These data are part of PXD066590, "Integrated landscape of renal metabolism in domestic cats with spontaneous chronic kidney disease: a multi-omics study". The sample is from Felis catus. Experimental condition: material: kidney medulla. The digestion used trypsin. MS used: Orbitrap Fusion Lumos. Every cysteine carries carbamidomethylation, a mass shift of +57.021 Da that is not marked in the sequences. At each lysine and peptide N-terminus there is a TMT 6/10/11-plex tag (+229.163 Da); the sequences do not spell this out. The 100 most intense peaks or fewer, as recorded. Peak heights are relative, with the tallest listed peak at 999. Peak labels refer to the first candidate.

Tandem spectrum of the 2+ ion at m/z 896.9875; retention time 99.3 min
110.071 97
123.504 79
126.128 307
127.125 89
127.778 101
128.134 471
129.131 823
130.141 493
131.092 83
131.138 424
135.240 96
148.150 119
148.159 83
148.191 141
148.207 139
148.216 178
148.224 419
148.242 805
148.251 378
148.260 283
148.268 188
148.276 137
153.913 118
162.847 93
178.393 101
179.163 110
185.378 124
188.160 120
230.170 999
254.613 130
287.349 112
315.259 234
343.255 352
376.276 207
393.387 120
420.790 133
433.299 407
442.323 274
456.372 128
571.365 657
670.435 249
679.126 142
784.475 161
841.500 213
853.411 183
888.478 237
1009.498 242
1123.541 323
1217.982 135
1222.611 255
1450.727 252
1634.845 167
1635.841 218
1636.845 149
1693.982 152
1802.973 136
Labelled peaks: 376.28 (y1); 433.30 (y2); 853.41 (y5); 1009.50 (y7); 1123.54 (y8); 1222.61 (y9); 1450.73 (y11); 343.26 (b1); 442.32 (b2); 571.37 (b3); 670.44 (b4); 784.48 (b5); 841.50 (b6); 315.26 (a1); 888.48 (p-NH3(2+)); 230.17 (tag ion); 126.13 (reporter ion); 127.13 (reporter ion); 128.13 (reporter ion); 129.13 (reporter ion); 130.14 (reporter ion); 131.14 (reporter ion)
ID: IVEVNGVCMEGK
Confidence: very strong
Runners-up: none
Chemical formula: C71[13C]8H135N17[15N]2O23S2 | Matched intensity: 58% | Bonds covered: 9 of 11 | Observed mass: 1791.960 Da | Stretches of unproven order: C8-E10